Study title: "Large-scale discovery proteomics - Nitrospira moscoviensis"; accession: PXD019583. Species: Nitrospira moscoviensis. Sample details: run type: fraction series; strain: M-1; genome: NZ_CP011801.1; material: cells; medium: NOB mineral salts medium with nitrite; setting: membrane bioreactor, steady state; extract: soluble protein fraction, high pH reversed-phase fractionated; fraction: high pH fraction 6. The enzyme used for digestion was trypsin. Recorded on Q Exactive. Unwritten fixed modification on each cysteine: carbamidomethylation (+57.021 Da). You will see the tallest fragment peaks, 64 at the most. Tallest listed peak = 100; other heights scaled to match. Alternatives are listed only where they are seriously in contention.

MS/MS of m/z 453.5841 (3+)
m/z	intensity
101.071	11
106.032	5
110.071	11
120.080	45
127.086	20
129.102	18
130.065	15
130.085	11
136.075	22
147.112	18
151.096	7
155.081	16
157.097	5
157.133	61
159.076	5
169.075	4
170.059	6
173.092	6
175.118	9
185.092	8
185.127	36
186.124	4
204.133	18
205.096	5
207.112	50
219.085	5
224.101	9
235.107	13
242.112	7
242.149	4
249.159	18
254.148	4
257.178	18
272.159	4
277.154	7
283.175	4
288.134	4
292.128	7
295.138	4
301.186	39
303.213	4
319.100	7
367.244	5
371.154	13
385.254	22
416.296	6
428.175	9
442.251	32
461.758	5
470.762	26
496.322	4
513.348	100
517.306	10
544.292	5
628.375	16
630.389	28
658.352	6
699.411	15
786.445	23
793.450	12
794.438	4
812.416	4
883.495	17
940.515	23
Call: LASFGPSADPLRK
How sure: 99%
Bonds covered: 11 of 12
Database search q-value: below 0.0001
Protein match: Geranylgeranyl pyrophosphate synthase, chloroplastic (GGPS, A0A0K2G8U0)
Neutral mass: 1357.730 Da
Ions assigned:
101.071	11	?
106.032	5	?
110.071	11	?
120.080	45	F immonium
127.086	20	int. GP-CO
129.102	18	y1-H2O
130.065	15	?
130.085	11	y1-NH3
136.075	22	?
147.112	18	y1
151.096	7	?
155.081	16	int. GP
157.097	5	int. PS-CO
157.133	61	a2
159.076	5	int. AS
169.075	4	?
170.059	6	?
173.092	6	?
175.118	9	?
185.092	8	int. PS
185.127	36	b2
186.124	4	?
204.133	18	?
205.096	5	int. FG
207.112	50	int. SF-CO
219.085	5	?
224.101	9	int. GPS-H2O
235.107	13	int. SF
242.112	7	int. GPS
242.149	4	?
249.159	18	?
254.148	4	b3-H2O
257.178	18	y4(2+)
272.159	4	b3
277.154	7	?
283.175	4	?
288.134	4	?
292.128	7	int. SFG
295.138	4	?
301.186	39	?
303.213	4	y2
319.100	7	?
367.244	5	int. PLR
371.154	13	int. PSAD
385.254	22	?
416.296	6	y3
428.175	9	?
442.251	32	y8(2+)
461.758	5	y9-H2O(2+)
470.762	26	y9(2+)
496.322	4	y4-NH3
513.348	100	y4
517.306	10	?
544.292	5	y10(2+)
628.375	16	y5
630.389	28	?
658.352	6	?
699.411	15	y6
786.445	23	y7
793.450	12	?
794.438	4	?
812.416	4	?
883.495	17	y8
940.515	23	y9